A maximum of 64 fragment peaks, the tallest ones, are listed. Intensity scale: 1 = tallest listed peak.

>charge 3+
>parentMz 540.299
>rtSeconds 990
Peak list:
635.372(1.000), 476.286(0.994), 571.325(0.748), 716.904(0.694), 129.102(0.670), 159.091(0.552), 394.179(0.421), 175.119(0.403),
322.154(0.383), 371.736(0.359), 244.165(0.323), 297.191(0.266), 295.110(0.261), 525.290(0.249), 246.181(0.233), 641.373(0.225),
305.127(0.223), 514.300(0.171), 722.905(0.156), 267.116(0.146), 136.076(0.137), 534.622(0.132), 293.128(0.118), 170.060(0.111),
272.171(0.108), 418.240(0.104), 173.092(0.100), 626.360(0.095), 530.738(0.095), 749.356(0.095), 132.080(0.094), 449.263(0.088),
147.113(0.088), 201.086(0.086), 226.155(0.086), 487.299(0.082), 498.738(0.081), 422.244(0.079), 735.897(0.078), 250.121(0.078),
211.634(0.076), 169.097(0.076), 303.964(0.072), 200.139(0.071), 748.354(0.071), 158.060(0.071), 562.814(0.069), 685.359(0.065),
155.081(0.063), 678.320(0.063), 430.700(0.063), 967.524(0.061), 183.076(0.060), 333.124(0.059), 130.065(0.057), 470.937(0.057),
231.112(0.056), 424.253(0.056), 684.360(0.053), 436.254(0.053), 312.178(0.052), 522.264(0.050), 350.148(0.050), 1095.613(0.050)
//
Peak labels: 175.119 (y1 +R), 487.299 (y4 +PSK), 371.736 (y6^2 +VR), 436.254 (y7^2 +E), 514.300 (y9^2 +GV), 571.325 (y10^2 +N), 635.372 (y11^2 +K), 716.904 (y12^2 +Y), 350.148 (b2 +WY), 562.814 (y10-NH3^2), 231.112 (b3-NH3^2), 430.700 (b7-NH3^2), 322.154 (a2), 534.622 (prec-NH3^3), 136.076 (Imm-Y), 159.091 (Imm-W)
Rank 1: WYKNGVEVRPSKR, 0.99
Molecular formula: C73H115N23O19 | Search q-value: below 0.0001 | Organism: Mus musculus | Observed mass: 1617.875 Da

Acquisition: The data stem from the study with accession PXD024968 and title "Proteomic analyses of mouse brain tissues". The specimen is from Mus musculus. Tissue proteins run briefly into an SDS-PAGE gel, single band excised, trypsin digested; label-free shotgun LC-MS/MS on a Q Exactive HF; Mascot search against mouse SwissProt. Digestion protease: trypsin. The mass spectrometer used was Q Exactive HF, with HCD as the fragmentation method.